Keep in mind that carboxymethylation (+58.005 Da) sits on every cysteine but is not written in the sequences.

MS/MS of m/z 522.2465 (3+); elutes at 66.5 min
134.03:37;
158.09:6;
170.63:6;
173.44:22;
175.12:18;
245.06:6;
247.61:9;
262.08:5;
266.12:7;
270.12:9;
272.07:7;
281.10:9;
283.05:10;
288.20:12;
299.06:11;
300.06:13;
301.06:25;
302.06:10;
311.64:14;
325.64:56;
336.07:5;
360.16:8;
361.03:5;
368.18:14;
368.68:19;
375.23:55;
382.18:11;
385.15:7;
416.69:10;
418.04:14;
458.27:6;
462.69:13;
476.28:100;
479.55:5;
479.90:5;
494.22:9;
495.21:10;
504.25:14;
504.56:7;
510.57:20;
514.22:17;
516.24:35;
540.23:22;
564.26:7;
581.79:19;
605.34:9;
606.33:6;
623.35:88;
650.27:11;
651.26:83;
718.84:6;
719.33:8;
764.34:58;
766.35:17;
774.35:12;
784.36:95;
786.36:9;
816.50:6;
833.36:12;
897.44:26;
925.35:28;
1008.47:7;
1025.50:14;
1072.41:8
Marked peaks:
| m/z | ion |
|---|---|
| 158.09 | y1-NH3 |
| 175.12 | y1 |
| 262.08 | a2 |
| 266.12 | HQ internal |
| 272.07 | b2-H2O |
| 288.20 | y2 |
| 325.64 | b5-H2O++ |
| 375.23 | y3 |
| 382.18 | b6-H2O++ |
| 385.15 | b3-H2O |
| 458.27 | y4-H2O |
| 462.69 | b7-H2O++ |
| 476.28 | y4 |
| 504.25 | y8-H2O++ |
| 516.24 | precursor-H2O+++ |
| 540.23 | b4 |
| 581.79 | y9++ |
| 605.34 | y5-H2O |
| 606.33 | y5-NH3 |
| 623.35 | y5 |
| 650.27 | b5-H2O |
| 651.26 | b5-NH3 |
| 718.84 | y11++ |
| 764.34 | b6-NH3 |
| 766.35 | y6-H2O |
| 784.36 | y6 |
| 897.44 | y7 |
| 925.35 | b7-NH3 |
| 1008.47 | y8-NH3 |
| 1025.50 | y8 |
Best hit: QCIHQLCFTSLR
Match confidence: 99%
Could also be: none found
Mods: only the fixed ones
Molecular formula: C66H105N19O21S2
Share of listed intensity explained: 68%
Cleavages seen: 10 of 11
Taxon: Homo sapiens
Measured neutral mass: 1563.718 Da

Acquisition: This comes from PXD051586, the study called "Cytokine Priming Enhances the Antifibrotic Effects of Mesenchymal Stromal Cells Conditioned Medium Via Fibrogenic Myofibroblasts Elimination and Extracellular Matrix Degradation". The sample was obtained from Homo sapiens. Experimental condition: strain: adipose-derived mesenchymal stromal cells; material: conditioned medium; treatment: none (resting); extract: proteins retained on 3 kDa filter. Peptides were produced with trypsin as the protease. These spectra were measured on Orbitrap Fusion.